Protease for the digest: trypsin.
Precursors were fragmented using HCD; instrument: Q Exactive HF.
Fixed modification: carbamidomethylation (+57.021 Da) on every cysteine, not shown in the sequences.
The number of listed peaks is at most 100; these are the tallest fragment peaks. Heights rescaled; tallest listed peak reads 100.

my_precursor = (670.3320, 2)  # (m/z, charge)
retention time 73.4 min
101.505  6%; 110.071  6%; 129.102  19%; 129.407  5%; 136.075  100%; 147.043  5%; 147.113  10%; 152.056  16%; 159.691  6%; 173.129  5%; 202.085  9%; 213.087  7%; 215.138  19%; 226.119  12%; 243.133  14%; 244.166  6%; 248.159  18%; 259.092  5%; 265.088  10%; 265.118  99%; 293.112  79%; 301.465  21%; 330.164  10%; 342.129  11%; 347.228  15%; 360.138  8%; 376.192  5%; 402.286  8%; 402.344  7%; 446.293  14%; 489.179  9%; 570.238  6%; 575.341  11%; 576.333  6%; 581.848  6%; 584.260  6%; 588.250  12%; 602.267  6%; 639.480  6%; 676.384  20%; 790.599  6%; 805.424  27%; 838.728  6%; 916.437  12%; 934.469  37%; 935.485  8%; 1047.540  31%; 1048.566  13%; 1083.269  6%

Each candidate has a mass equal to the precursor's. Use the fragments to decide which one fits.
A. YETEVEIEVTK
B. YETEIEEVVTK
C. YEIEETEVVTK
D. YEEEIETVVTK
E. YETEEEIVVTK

Option: C; peptide: YEIEETEVVTK.

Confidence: 99%
Ions assigned: 147.113: y1; 248.159: y2; 347.228: y3; 446.293: y4; 575.341: y5; 676.384: y6; 805.424: y7; 934.469: y8; 1047.540: y9; 293.112: b2; 129.102: y1-H2O; 265.118: a2; 215.138: internal-EI-CO; 243.133: internal-EI; 259.092: internal-EE; 330.164: internal-TEV; 342.129: internal-EET-H2O; 360.138: internal-EET; 489.179: internal-EETE; 136.075: immonium Y